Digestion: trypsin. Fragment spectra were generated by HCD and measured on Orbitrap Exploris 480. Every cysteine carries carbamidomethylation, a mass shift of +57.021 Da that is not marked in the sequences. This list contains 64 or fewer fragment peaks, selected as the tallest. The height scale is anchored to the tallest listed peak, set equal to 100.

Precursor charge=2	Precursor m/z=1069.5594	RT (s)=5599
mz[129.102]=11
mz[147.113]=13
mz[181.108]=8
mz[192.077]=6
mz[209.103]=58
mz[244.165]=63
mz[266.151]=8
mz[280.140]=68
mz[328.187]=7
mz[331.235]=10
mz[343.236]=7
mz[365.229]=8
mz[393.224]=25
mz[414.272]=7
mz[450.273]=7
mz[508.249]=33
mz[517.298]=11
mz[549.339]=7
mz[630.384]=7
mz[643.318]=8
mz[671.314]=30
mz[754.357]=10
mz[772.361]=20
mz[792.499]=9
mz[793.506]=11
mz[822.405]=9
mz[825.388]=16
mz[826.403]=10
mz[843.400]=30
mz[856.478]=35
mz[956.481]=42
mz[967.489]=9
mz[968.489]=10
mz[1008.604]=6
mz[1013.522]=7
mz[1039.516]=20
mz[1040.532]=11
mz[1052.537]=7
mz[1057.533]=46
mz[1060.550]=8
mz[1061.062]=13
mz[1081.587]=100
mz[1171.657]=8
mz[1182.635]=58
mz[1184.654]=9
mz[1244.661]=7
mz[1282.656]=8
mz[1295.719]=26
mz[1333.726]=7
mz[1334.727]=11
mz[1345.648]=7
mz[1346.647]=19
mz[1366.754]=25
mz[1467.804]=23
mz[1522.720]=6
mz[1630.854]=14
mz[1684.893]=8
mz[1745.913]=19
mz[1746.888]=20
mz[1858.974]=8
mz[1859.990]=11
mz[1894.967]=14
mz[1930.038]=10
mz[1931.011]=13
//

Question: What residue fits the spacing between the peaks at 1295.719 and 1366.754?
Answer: With a residue mass of 71.037, alanine (A) matches the gap of 71.035.

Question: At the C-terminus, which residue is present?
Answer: Lysine (K)

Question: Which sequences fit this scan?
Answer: AHAIDYTALTPQPELGEAIK (confidence 0.99)

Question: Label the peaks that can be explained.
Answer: y1-H2O+ 129.102, y1+ 147.113, a2+ 181.108, b2+ 209.103, b3+ 280.140, y3+ 331.235, a4+ 365.229, b4+ 393.224, b5+ 508.249, y5+ 517.298, y6+ 630.384, a6+ 643.318, b6+ 671.314, b7-H2O+ 754.357, b7+ 772.361, b8-H2O+ 825.388, b8+ 843.400, y8+ 856.478, b9+ 956.481, b10-H2O+ 1039.516, b10+ 1057.533, prec-H2O++ 1060.550, y10+ 1081.587, y11+ 1182.635, y12+ 1295.719, y13+ 1366.754, y14+ 1467.804, y15+ 1630.854, y17+ 1858.974, y17+ iso1 1859.990

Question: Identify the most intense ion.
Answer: m/z 1081.587 is labelled y10+, which refers to the last 10 residues (PQPELGEAIK), charge 1+.